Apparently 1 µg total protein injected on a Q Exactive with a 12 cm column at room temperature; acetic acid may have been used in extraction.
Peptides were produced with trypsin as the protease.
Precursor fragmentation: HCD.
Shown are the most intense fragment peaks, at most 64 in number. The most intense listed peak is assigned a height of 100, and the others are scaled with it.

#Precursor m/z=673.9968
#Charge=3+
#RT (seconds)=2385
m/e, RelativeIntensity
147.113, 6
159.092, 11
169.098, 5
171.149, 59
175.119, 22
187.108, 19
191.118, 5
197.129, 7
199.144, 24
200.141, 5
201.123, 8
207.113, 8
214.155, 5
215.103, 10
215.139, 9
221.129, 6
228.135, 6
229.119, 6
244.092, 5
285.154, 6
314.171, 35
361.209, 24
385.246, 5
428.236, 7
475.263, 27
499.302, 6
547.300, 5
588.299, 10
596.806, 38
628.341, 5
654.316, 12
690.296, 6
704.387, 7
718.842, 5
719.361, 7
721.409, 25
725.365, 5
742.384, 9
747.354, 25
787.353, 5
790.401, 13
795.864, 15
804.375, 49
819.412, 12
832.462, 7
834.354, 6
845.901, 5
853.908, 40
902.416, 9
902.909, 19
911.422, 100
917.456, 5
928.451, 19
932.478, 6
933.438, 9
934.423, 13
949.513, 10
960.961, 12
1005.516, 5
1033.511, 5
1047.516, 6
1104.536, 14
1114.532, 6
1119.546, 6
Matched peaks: y1 +R at 175.12; y5 at 721.41; y5++ at 361.21; y7 +ID at 949.51; y7++ at 475.26; y9++ +QD at 596.81; y10++ +D at 654.32; y11++ +E at 718.84; y12++ +G at 747.35; y13++ +N at 804.38; y14++ +V at 853.91; y15++ +D at 911.42; y16++ +V at 960.96; b2 +VV at 199.14; b3 +D at 314.17; y3-NH3 at 428.24; y5-NH3 at 704.39; y6-NH3 at 819.41; y8-NH3 at 1047.52; y9-NH3++ at 588.30; y13-NH3++ at 795.86; y15-H2O++ at 902.42; y15-NH3++ at 902.91; a2 at 171.15; VD-CO internal at 187.11; LN-CO internal at 200.14; DI-CO internal at 201.12; VD internal at 215.10; LN internal at 228.14; DI internal at 229.12; DQ internal at 244.09; YLNR internal at 547.30
Proposed peptides: {"VVDVNGEDQDIDYLNRR": "very strong"}
Molecular formula: C84H134N26O32
Calculated monoisotopic mass: 2018.9657 Da
Precursor mass error: +1.4 ppm
Backbone bonds with an ion: 11 of 16
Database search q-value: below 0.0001
Neutral mass: 2018.969 Da
Order taken from the database: Q9-D10, I11-D12, Y13-R16